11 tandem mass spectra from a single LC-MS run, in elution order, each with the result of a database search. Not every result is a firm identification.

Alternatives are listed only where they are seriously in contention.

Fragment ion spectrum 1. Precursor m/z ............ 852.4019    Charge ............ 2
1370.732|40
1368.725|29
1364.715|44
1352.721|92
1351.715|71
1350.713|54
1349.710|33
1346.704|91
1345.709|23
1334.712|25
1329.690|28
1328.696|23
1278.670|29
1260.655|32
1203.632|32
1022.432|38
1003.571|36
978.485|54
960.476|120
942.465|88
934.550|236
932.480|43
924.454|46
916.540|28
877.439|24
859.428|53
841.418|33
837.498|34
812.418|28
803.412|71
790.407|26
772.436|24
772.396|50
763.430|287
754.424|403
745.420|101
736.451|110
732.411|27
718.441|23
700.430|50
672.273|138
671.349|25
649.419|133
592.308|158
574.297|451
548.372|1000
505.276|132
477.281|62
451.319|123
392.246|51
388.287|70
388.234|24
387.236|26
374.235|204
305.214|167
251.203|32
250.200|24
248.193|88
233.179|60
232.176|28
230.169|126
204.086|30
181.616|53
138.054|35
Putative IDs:
1) [+304.2071]-S[+79.9663]MS[+79.9663]PTSTPK[+304.2071] - 99%
Ions assigned:
- y2, 548.372
- y6, 934.550
- cleaved tag, 305.214
- b3-H3PO4, 672.273
- y3, 649.419
- b2-H3PO4, 505.276
- y1, 451.319
- y4, 736.451
- parent-H3PO4^2, 803.412
- y7-H3PO4, 1003.571
- y5, 837.498
- y6-H2O, 916.540
- y4-H2O, 718.441

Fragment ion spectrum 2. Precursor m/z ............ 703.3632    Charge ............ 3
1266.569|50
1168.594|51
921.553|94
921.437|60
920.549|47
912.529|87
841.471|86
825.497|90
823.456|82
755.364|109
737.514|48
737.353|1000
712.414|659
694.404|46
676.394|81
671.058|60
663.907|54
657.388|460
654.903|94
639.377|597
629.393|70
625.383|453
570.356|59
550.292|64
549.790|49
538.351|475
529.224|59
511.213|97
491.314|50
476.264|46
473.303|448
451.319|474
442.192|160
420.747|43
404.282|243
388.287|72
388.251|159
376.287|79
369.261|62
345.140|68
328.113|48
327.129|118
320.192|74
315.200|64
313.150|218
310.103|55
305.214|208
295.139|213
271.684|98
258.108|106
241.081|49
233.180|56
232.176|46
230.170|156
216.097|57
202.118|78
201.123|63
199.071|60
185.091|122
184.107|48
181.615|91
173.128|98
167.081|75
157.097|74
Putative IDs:
1) [+304.2071]-VS[+79.9663]PSPSQESLSSSK[+304.2071] - 85%
2) [+304.2071]-VSPS[+79.9663]PSQESLSSSK[+304.2071] - 15%
The doubt is over which residue is modified.
Ions assigned under the best match:
- b4-H2O, 737.353
- y4, 712.414
- y2, 538.351
- y1, 451.319
- b4-H3PO4, 657.388
- y3, 625.383
- b2-H3PO4, 473.303
- b1, 404.282
- internal PSQ, 313.150
- internal PSQ-H2O, 295.139
- cleaved tag, 305.214
- internal PSQE, 442.192
- internal PS, 185.091
- internal SQE-H2O, 327.129
- b4, 755.364
- internal QE, 258.108
- internal SL-CO, 173.128
- y5, 825.497
- y6, 912.529
- b6-H3PO4, 841.471
- a1, 376.287
- internal PS-H2O, 167.081
- internal PS-CO, 157.097
- internal SQE, 345.140
- internal SL, 201.123
- b6-H2O, 921.437
- internal PSQES, 529.224
- b3-H3PO4, 570.356
- internal SQ, 216.097
- y4-H2O, 694.404

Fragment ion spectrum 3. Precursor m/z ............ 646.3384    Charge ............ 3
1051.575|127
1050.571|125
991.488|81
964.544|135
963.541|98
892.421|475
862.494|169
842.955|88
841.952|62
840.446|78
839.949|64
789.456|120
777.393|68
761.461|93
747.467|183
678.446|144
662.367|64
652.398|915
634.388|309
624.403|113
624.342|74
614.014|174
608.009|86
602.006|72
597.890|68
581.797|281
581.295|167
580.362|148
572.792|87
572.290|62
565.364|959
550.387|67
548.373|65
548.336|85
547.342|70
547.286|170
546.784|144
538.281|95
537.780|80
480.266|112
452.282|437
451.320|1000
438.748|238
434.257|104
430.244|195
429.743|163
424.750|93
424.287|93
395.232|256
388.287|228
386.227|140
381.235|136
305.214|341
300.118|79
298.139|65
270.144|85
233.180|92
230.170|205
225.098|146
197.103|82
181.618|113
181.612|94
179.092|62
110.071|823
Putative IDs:
1) [+304.2071]-FLSHSTDS[+79.9663]LNK[+304.2071] - 85%
2) [+304.2071]-FLSHST[+79.9663]DSLNK[+304.2071] - 10%
The doubt is over which residue is modified.
Ions assigned under the best match:
- y1, 451.320
- b2, 565.364
- b3, 652.398
- Imm-H, 110.071
- b1, 452.282
- cleaved tag, 305.214
- b3-H2O, 634.388
- b4^2, 395.232
- b5^2, 438.748
- y4-H3PO4, 747.467
- b7^2 iso1, 547.286
- y5-H3PO4, 862.494
- b8-H3PO4^2, 581.295
- b5-H2O^2, 429.743
- internal SH, 225.098
- y3, 678.446
- b7^2, 546.784
- b4-H2O^2, 386.227
- y7-H3PO4 iso1, 1051.575
- y7-H3PO4, 1050.571
- b4, 789.456
- a3, 624.403
- b6-H2O^2, 480.266
- y6-H3PO4, 963.541
- b7-H2O^2 iso1, 538.281
- a1, 424.287
- a4, 761.461
- y2-NH3, 548.336
- internal SH-CO, 197.103
- b7-H2O^2, 537.780

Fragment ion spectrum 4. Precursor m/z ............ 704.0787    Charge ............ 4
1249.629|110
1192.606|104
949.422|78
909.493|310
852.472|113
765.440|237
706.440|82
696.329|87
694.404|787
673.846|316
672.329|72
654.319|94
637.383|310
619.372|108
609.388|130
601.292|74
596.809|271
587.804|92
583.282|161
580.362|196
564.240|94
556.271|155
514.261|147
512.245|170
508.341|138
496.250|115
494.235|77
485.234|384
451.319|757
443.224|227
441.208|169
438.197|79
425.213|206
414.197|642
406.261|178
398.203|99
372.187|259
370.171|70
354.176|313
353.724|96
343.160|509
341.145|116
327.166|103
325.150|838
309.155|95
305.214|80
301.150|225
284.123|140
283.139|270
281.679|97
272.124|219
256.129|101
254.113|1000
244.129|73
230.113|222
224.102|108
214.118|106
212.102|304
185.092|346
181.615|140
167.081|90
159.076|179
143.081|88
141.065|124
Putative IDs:
1) [+42.0106]-AASAAAASAAAASAASGS[+79.9663]PGPGEGSAGGEK[+304.2071] - 45%
2) [+42.0106]-AASAAAAS[+79.9663]AAAASAASGSPGPGEGSAGGEK[+304.2071] - 20%
3) [+42.0106]-AASAAAASAAAAS[+79.9663]AASGSPGPGEGSAGGEK[+304.2071] - 20%
4) [+42.0106]-AASAAAASAAAASAAS[+79.9663]GSPGPGEGSAGGEK[+304.2071] - 15%
The doubt is over which residue is modified.
Ions assigned under the best match:
- b3-H2O, 254.113
- b4-H2O, 325.150
- y4, 694.404
- y1, 451.319
- b5, 414.197
- b4, 343.160
- b6, 485.234
- b2, 185.092
- y12^2, 673.846
- y3, 637.383
- y7, 909.493
- internal GPG, 212.102
- y10^2, 596.809
- y5, 765.440
- internal ASAA, 301.150
- internal ASA, 230.113
- b3, 272.124
- y2, 580.362
- internal AS, 159.076
- b7, 556.271
- internal PGE, 284.123
- internal AS-H2O, 141.065
- internal GPGE, 341.145
- y6, 852.472
- y11, 1249.629
- y3-H2O, 619.372
- internal AAA, 214.118
- y10, 1192.606
- y2-H2O^2, 281.679
- internal PGPG, 309.155
- y10-H2O^2, 587.804
- b2-H2O, 167.081
- internal AA, 143.081
- b9-H2O, 696.329
- cleaved tag, 305.214
- internal PGPGE, 438.197
- a3, 244.129

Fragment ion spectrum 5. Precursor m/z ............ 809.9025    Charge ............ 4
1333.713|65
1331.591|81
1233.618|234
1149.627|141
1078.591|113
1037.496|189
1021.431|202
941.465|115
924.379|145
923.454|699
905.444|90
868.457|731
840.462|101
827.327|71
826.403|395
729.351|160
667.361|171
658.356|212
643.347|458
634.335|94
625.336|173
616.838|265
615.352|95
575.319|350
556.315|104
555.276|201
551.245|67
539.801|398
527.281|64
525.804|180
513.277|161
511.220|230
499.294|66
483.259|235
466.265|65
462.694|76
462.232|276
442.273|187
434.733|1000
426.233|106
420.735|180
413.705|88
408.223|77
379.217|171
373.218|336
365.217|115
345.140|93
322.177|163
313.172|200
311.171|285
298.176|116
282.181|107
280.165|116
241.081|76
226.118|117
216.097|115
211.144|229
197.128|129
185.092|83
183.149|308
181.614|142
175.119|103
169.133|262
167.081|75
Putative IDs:
1) [+304.2071]-HGGSPQPLATTPLSQEPVNPPSEAS[+79.9663]PTR - 98%
Ions assigned:
- b6^2, 434.733
- b6, 868.457
- y9-H3PO4, 923.454
- b4, 643.347
- b8^2, 539.801
- y8-H3PO4, 826.403
- b9^2, 575.319
- y3, 373.218
- internal PL-CO, 183.149
- internal PVN, 311.171
- y9-H3PO4^2, 462.232
- b10-H2O^2, 616.838
- internal PV-CO, 169.133
- b7^2, 483.259
- y12-H3PO4, 1233.618
- y9^2, 511.220
- internal PL, 211.144
- y9, 1021.431
- internal PLSQE, 555.276
- b4-H2O^2, 313.172
- y10-H3PO4, 1037.496
- b1, 442.273
- b4-H2O, 625.336
- b11-H2O^2, 667.361
- b4^2, 322.177
- y5-H3PO4, 513.277
- y7-H3PO4, 729.351
- y8, 924.379
- b9, 1149.627
- internal PV, 197.128
- internal PQ, 226.118
- internal PLS, 298.176
- internal PLS-H2O, 280.165
- internal SQ, 216.097
- b8, 1078.591
- internal PLA, 282.181
- internal PLSQ, 426.233
- b3, 556.315
- y1, 175.119
- a6, 840.462
- a4, 615.352
- internal SQE, 345.140
- y8-H3PO4^2, 413.705
- internal SP, 185.092
- y12, 1331.591
- internal PVNP, 408.223
- y8^2, 462.694
- internal SP-H2O, 167.081
- y7, 827.327
- b2, 499.294
- b11-H2O, 1333.713

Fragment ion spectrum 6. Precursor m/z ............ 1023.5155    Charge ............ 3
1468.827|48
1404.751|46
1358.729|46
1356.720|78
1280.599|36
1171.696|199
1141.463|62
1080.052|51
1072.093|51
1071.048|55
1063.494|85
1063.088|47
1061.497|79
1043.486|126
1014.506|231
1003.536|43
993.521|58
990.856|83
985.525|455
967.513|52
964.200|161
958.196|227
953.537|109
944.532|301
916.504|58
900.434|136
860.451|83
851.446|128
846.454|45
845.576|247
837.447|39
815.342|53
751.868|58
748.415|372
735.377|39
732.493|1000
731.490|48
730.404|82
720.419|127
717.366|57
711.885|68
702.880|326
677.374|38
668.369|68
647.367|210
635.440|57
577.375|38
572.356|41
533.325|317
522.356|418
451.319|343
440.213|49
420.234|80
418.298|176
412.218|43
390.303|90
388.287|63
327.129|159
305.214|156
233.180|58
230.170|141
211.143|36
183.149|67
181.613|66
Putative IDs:
1) [+304.2071]-LDNTPAS[+79.9663]PPRS[+79.9663]PAEPNDIPIAK[+304.2071] - 99%
Ions assigned:
- y4, 732.493
- b7-H3PO4, 985.525
- y2, 522.356
- b4, 748.415
- y1, 451.319
- b2, 533.325
- y15-H3PO4^2, 944.532
- y5, 845.576
- b3, 647.367
- y8, 1171.696
- b1, 418.298
- internal PND, 327.129
- cleaved tag, 305.214
- b14-H3PO4^2, 900.434
- a4, 720.419
- a1, 390.303
- b17-H3PO4^2, 1063.494
- parent-H3PO4^3, 990.856
- b4-H2O, 730.404
- b10-H3PO4^2, 668.369
- internal IP-CO, 183.149
- b11-H3PO4^2, 751.868
- y15^2, 993.521
- b6, 916.504
- y3, 635.440
- internal PNDI, 440.213
- y11, 1468.827
- internal IP, 211.143

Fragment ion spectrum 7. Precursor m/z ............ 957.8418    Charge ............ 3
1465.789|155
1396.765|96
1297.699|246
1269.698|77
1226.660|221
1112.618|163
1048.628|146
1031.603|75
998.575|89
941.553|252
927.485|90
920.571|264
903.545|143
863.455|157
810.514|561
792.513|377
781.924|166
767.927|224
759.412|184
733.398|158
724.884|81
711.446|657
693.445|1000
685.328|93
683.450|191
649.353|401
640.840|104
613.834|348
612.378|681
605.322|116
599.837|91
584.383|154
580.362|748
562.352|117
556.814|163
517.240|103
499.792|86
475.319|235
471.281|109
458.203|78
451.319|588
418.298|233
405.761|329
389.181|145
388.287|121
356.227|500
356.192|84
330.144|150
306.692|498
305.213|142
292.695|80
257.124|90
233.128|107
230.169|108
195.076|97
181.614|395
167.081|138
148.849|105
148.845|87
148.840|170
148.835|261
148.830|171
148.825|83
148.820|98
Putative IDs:
1) [+304.2071]-LGHVVMGNNAVS[+79.9663]PYQQVIEK[+304.2071] - 99%
Ions assigned:
- y3, 693.445
- y2, 580.362
- b3, 612.378
- b4, 711.446
- y1, 451.319
- b5, 810.514
- b4^2, 356.227
- b3^2, 306.692
- b10^2, 649.353
- y4, 792.513
- b9^2, 613.834
- b5^2, 405.761
- y5, 920.571
- b6, 941.553
- b10, 1297.699
- b2, 475.319
- b1, 418.298
- b9, 1226.660
- a4, 683.450
- b13-H3PO4^2, 781.924
- b8^2, 556.814
- b8, 1112.618
- b12-H3PO4^2, 733.398
- b14-H3PO4^2, 863.455
- b12-H3PO4, 1465.789
- a3, 584.383
- y6, 1048.628
- internal PYQ, 389.181
- y5-NH3, 903.545
- cleaved tag, 305.213
- y2-H2O, 562.352
- b9-NH3^2, 605.322
- b6^2, 471.281
- b10-NH3^2, 640.840
- internal PYQQ, 517.240
- b11, 1396.765
- internal QQ, 257.124
- b15-H3PO4^2, 927.485
- b7, 998.575
- b7^2, 499.792
- internal QQV, 356.192
- a10, 1269.698
- y6-NH3, 1031.603

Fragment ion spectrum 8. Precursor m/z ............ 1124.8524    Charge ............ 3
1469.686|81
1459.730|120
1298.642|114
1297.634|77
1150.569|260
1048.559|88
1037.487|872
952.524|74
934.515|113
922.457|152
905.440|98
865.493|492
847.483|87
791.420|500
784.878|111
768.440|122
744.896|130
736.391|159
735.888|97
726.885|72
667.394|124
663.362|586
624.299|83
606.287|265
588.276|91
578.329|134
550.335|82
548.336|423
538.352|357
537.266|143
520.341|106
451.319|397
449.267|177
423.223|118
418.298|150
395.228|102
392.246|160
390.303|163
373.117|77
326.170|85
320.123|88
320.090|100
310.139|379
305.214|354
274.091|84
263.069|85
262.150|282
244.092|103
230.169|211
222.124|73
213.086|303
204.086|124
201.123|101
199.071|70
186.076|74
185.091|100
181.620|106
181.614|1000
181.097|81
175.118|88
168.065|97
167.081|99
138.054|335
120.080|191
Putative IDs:
1) [+304.2071]-SGVDQMDLFGDM[+15.9949]STPPDLNS[+79.9663]PTESK[+304.2071] - 90%
2) [+304.2071]-SGVDQMDLFGDM[+15.9949]ST[+79.9663]PPDLNSPTESK[+304.2071] - 5%
The doubt is over which residue is modified.
Ions assigned under the best match:
- b7, 1037.487
- b4, 663.362
- b5, 791.420
- y5, 865.493
- b3, 548.336
- y1, 451.319
- internal PPD, 310.139
- y2, 538.352
- cleaved tag, 305.214
- internal PD, 213.086
- b8, 1150.569
- Imm-F, 120.080
- b2, 449.267
- b1, 392.246
- y11-H3PO4^2 iso1, 736.391
- b6, 922.457
- internal PPDLN, 537.266
- y3, 667.394
- y4, 768.440
- internal PPDL, 423.223
- b9 iso1, 1298.642
- y6-H3PO4, 934.515
- y11^2, 784.878
- a3, 520.341
- internal DQ, 244.092
- internal GDM[+15.9949], 320.090
- internal PD-CO, 185.091
- b6-NH3, 905.440
- y11-H3PO4^2, 735.888
- y7-H3PO4, 1048.559
- internal FGD, 320.123
- y5-H2O, 847.483
- internal PDL, 326.170
- internal DM[+15.9949], 263.069
- b11, 1469.686
- b9, 1297.634

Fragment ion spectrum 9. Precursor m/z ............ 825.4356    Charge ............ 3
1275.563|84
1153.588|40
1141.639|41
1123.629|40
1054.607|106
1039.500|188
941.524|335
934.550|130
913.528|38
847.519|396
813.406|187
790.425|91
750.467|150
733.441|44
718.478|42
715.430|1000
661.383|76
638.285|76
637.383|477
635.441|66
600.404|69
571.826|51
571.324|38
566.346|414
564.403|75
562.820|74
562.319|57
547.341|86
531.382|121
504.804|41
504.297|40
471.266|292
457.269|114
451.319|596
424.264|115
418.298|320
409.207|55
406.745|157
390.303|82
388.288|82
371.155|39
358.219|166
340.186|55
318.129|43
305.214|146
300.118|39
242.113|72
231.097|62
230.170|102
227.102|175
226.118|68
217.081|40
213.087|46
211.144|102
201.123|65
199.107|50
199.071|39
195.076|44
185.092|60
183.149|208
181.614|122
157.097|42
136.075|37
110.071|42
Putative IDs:
1) [+304.2071]-LLS[+79.9663]DPELSATESPLADK[+304.2071] - 99%
Ions assigned:
- b4-H3PO4, 715.430
- y1, 451.319
- y3, 637.383
- y2, 566.346
- y5, 847.519
- b6-H3PO4, 941.524
- b1, 418.298
- internal PL-CO, 183.149
- b6, 1039.500
- b4, 813.406
- internal PE, 227.102
- y4, 750.467
- cleaved tag, 305.214
- y6, 934.550
- b2, 531.382
- y5^2, 424.264
- b7-H3PO4, 1054.607
- internal PL, 211.144
- a1, 390.303
- b3-H3PO4, 600.404
- internal LS, 201.123
- internal TE, 231.097
- internal SP, 185.092
- internal PEL, 340.186
- internal PE-CO, 199.107
- internal DP, 213.087
- y4-NH3, 733.441
- internal TES, 318.129
- internal SP-CO, 157.097
- b8-H3PO4, 1141.639
- internal ES, 217.081
- internal ES-H2O, 199.071
- internal TES-H2O, 300.118

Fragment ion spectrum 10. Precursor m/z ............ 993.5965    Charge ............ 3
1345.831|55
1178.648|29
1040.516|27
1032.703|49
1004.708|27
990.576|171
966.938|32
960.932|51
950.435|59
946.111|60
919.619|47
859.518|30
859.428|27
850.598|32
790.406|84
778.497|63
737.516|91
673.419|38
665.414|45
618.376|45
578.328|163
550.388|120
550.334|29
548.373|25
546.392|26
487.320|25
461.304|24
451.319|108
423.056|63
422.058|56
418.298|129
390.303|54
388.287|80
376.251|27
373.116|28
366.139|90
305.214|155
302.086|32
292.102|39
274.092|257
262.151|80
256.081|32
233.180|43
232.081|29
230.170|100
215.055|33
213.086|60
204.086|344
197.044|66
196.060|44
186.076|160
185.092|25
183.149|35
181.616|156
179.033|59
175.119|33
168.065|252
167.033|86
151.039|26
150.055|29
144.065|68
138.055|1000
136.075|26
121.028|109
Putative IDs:
1) [+304.2071]-K[+304.2071]LS[+79.9663]LPTDLK[+304.2071]PDLDVK[+304.2071] - 90%
2) [+304.2071]-K[+304.2071]LSLPT[+79.9663]DLK[+304.2071]PDLDVK[+304.2071] - 5%
The doubt is over which residue is modified.
Ions assigned under the best match:
- y6, 990.576
- cleaved tag, 305.214
- y2, 550.388
- y1, 451.319
- b1, 737.516
- y4, 778.497
- b9-H3PO4^2, 946.111
- b7-H3PO4, 1345.831
- parent-H3PO4^3, 960.932
- b4-H3PO4, 1032.703
- b3-H3PO4, 919.619
- y3, 665.414
- b7-H3PO4^2, 673.419
- b2, 850.598

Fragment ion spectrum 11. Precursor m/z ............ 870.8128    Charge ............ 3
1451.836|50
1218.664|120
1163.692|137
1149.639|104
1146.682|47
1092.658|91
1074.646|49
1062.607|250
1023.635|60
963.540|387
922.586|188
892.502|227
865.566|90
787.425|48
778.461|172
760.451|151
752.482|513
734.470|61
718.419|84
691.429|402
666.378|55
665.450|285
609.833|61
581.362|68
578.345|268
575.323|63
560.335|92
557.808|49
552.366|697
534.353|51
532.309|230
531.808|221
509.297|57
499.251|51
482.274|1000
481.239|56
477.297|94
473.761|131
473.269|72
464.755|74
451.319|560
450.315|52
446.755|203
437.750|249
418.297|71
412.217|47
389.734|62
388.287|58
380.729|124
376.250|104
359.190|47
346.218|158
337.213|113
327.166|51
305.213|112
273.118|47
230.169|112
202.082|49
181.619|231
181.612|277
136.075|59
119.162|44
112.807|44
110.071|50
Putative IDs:
1) [+304.2071]-ATTLSNAVSS[+79.9663]LASTGLSLTK[+304.2071] - 80%
2) [+304.2071]-ATTLSNAVSSLAS[+79.9663]TGLSLTK[+304.2071] - 15%
The doubt is over which residue is modified.
Ions assigned under the best match:
- y2, 552.366
- y1, 451.319
- y4, 752.482
- b4, 691.429
- b7, 963.540
- y3, 665.450
- b3, 578.345
- b8, 1062.607
- b6, 892.502
- y6, 922.586
- b5, 778.461
- b5-H2O, 760.451
- y9-H2O, 1163.692
- b10-H3PO4, 1218.664
- cleaved tag, 305.213
- b9, 1149.639
- b1, 376.250
- b2, 477.297
- b3-H2O, 560.335
- y8-H2O, 1092.658
- y5, 865.566
- y4-H2O, 734.470
- y7, 1023.635
- y2-H2O, 534.353
- internal SN, 202.082
- internal STGL, 359.190
- internal SNA, 273.118

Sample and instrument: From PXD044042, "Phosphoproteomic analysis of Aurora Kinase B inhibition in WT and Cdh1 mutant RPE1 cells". The analysed material came from Homo sapiens. The study asks how inhibition of Aurora kinase B with barasertib changes protein phosphorylation in wild-type and Cdh1 mutant RPE1 cells. Conditions were multiplexed with TMT16 labelling, and phosphopeptides were enriched and analysed; both runs hold the pooled labelled mix. Sample conditions: strain: RPE1; material: cells; tmt mix: wild type and Cdh1 mutant, barasertib and untreated. The proteins were cleaved with trypsin. The instrument was Orbitrap Eclipse, and the fragmentation method was HCD.